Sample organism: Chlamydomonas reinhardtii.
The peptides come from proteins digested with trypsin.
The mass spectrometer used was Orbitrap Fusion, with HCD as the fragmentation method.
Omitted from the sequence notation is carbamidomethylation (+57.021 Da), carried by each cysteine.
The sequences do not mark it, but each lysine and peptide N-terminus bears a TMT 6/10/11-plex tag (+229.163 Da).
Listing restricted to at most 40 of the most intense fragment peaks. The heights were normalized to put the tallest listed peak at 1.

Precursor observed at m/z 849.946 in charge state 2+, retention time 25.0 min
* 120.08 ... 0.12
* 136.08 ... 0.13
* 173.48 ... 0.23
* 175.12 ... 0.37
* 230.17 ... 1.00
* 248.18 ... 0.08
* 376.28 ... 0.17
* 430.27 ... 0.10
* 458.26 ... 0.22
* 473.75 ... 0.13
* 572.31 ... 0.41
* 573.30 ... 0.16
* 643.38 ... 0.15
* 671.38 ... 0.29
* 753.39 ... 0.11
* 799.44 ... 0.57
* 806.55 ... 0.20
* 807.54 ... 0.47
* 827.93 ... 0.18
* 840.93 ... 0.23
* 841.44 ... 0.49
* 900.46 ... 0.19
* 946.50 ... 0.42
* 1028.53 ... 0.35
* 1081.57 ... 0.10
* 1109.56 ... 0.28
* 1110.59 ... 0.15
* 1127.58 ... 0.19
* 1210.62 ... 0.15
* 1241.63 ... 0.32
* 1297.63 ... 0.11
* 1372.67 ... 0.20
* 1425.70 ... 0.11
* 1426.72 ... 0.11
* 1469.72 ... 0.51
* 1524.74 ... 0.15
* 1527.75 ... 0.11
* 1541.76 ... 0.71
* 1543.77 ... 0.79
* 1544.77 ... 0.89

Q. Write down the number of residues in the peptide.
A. 12 residues.

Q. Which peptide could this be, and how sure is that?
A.
#1 PMNVQFYTSQVR - secure

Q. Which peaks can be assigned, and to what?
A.
mz,ion
120.08,imm F
136.08,imm Y
175.12,y1
230.17,tag ion
430.27,a2
458.26,b2
572.31,b3
573.30,y5-NH3
643.38,a4
671.38,b4
753.39,y6
799.44,b5
840.93,precursor-H2O++
841.44,precursor-NH3++
900.46,y7
946.50,b6
1028.53,y8
1081.57,a7
1109.56,b7
1127.58,y9
1210.62,b8
1241.63,y10
1297.63,b9
1372.67,y11
1425.70,b10

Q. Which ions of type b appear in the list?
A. b2, b3, b4, b5, b6, b7, b8, b9 and b10.